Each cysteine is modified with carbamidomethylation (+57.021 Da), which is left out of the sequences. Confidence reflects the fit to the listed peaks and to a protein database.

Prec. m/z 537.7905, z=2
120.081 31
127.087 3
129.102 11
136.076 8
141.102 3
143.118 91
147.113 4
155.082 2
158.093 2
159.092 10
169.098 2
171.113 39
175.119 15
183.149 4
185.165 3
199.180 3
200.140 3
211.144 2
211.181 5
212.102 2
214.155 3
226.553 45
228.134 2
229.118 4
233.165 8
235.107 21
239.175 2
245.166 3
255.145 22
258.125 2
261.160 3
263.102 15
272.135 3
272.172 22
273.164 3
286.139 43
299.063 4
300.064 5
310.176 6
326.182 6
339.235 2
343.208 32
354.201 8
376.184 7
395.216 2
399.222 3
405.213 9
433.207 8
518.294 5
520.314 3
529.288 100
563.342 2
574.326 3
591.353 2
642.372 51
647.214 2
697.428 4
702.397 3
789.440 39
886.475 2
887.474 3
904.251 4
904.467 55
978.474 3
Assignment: GLDFLWAPR (high, 99%)
Mods: none
Molecular formula: C52H75N13O12
Calculated mass: 1073.5658 Da
Precursor error: +0.6 ppm
Share of listed intensity explained: 78%
Bond coverage: 7 of 8
Annotated peaks:
120.081 31 immonium F
127.087 3 unassigned
129.102 11 unassigned
136.076 8 unassigned
141.102 3 int(AP-CO)
143.118 91 a2
147.113 4 unassigned
155.082 2 unassigned
158.093 2 y1-NH3
159.092 10 immonium W
169.098 2 int(AP)
171.113 39 b2
175.119 15 y1
183.149 4 unassigned
185.165 3 unassigned
199.180 3 unassigned
200.140 3 unassigned
211.144 2 unassigned
211.181 5 unassigned
212.102 2 unassigned
214.155 3 unassigned
226.553 45 unassigned
228.134 2 unassigned
229.118 4 int(LD)
233.165 8 int(FL-CO)
235.107 21 int(DF-CO)
239.175 2 unassigned
245.166 3 unassigned
255.145 22 y2-NH3
258.125 2 int(WA)
261.160 3 int(FL)
263.102 15 int(DF)
272.135 3 unassigned
272.172 22 y2
273.164 3 unassigned
286.139 43 b3
299.063 4 unassigned
300.064 5 unassigned
310.176 6 unassigned
326.182 6 y3-NH3
339.235 2 unassigned
343.208 32 y3
354.201 8 unassigned
376.184 7 int(LDF)
395.216 2 unassigned
399.222 3 unassigned
405.213 9 a4
433.207 8 b4
518.294 5 unassigned
520.314 3 unassigned
529.288 100 y4
563.342 2 unassigned
574.326 3 unassigned
591.353 2 unassigned
642.372 51 y5
647.214 2 unassigned
697.428 4 unassigned
702.397 3 unassigned
789.440 39 y6
886.475 2 unassigned
887.474 3 unassigned
904.251 4 unassigned
904.467 55 y7
978.474 3 unassigned

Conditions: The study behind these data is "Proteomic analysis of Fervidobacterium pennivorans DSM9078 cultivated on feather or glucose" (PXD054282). Sample organism: Fervidobacterium pennivorans DSM 9078. Conditions of this sample: strain: DSM 9078; genome: CP003260. The proteins underwent trypsin digestion. The mass spectrometer was Orbitrap Exploris 480.